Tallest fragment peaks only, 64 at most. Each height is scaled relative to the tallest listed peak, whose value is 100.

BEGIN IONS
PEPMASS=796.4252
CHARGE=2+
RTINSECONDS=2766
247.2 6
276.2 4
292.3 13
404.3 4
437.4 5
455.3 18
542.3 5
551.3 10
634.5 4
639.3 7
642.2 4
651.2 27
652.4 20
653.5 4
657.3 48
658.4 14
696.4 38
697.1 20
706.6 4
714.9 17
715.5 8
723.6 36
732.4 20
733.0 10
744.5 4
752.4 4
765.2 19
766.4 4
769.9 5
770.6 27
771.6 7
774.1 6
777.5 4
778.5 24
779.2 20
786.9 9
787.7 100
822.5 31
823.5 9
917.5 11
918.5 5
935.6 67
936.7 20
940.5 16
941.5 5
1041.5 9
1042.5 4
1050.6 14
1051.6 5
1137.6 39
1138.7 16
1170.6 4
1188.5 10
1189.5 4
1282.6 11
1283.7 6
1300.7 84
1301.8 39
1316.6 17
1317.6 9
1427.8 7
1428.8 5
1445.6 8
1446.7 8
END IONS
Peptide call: YKYSDLGLTFKEK [secure, 99%]
Mods: none; Formula: C75H114N16O22; Matched intensity: 74%; Backbone bonds with an ion: 10 of 12; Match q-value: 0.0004; Measured neutral mass: 1590.836 Da
Fragment ions: 276.2 (y2); 292.3 (b2); 404.3 (y3); 455.3 (b3); 542.3 (b4); 551.3 (y4); 634.5 (y5-H2O); 639.3 (b5-H2O); 651.2 (y11^2); 652.4 (y5); 653.5 (y5 13C); 657.3 (b5); 658.4 (b5 13C); 723.6 (b12^2); 752.4 (b6-H2O); 787.7 (precursor-H2O^2); 822.5 (y7); 823.5 (y7 13C); 917.5 (y8-H2O); 935.6 (y8); 936.7 (y8 13C); 940.5 (b8); 941.5 (b8 13C); 1041.5 (b9); 1042.5 (b9 13C); 1050.6 (y9); 1051.6 (y9 13C); 1137.6 (y10); 1138.7 (y10 13C); 1170.6 (b10-H2O); 1188.5 (b10); 1189.5 (b10 13C); 1282.6 (y11-H2O); 1300.7 (y11); 1301.8 (y11 13C); 1316.6 (b11); 1317.6 (b11 13C); 1427.8 (b12-H2O); 1445.6 (b12); 1446.7 (b12 13C)

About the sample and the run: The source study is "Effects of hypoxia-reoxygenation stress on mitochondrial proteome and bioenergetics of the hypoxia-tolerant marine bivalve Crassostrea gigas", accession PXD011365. Species of origin: Magallana gigas. Sample conditions: material: gill mitochondria. Digest: trypsin. How were the ions fragmented? By CID. The fragment scans are low resolution (about ±0.5 m/z).